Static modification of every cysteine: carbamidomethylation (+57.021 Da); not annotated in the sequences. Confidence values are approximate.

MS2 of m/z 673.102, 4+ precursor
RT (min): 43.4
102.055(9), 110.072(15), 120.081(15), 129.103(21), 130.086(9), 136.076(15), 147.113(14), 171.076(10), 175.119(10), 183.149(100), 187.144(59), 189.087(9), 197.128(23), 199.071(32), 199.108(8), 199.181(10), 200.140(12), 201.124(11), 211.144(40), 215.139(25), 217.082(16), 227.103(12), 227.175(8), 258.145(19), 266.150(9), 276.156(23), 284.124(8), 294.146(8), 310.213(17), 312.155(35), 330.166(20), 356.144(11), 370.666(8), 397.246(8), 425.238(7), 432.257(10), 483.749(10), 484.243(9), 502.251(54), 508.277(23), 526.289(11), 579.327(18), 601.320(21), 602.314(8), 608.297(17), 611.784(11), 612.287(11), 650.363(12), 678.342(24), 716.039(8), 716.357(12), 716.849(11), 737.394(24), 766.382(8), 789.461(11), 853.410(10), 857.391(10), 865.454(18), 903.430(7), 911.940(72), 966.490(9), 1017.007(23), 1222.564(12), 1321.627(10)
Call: ESLLTLPLPNRPGGYDHLDVPEEK
Probability correct: 90%
Modified residues: none
Theoretical neutral mass: 2688.3759 Da
Matched intensity: 71%
Backbone bonds with an ion: 10 of 23
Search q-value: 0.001
Neutral mass: 2688.379 Da
Order not fixed by the main ion series: E1-S2, L4-T5, P7-L8, P9-D16, H17-D19, P21-E22
Peak assignments: 147.113 = y(1); 276.156 = y(2); 502.251 = y(4); 601.320 = y(5); 966.490 = y(8); 483.749 = y(8)++; 911.940 = y(16)++; 608.297 = y(16)+++; 1017.007 = y(18)++; 678.342 = y(18)+++; 716.039 = y(19)+++; 217.082 = b(2); 330.166 = b(3); 129.103 = y(1)-H2O; 130.086 = y(1)-NH3; 258.145 = y(2)-H2O; 484.243 = y(4)-H2O; 903.430 = y(16)-NH3++; 199.071 = b(2)-H2O; 312.155 = b(3)-H2O; 425.238 = b(4)-H2O; 526.289 = b(5)-H2O; 102.055 = a(1); 189.087 = a(2); 183.149 = internal-LP-CO; 187.144 = internal-LT-CO; 197.128 = internal-VP; 199.108 = internal-PE-CO; 199.181 = internal-LL-CO; 201.124 = internal-SL; 211.144 = internal-LP; 215.139 = internal-LT; 227.103 = internal-PE; 227.175 = internal-LL; 356.144 = internal-PEE; 110.072 = imm(H); 136.076 = imm(Y)
Probably mixed in: GEPGESGSAGPLLQSAFSVAR, charge 3, m/z 673.01; its peaks: 175.119 = y(1); 284.124 = b(3); 432.257 = y(4); 579.327 = y(5); 650.363 = y(6); 737.394 = y(7); 865.454 = y(8)

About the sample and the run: Organism of origin: Salmo salar. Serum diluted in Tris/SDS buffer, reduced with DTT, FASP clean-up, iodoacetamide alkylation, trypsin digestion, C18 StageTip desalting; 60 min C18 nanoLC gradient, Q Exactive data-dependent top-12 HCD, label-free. Proteins were digested with trypsin. Instrument: Q Exactive (fragmentation by HCD).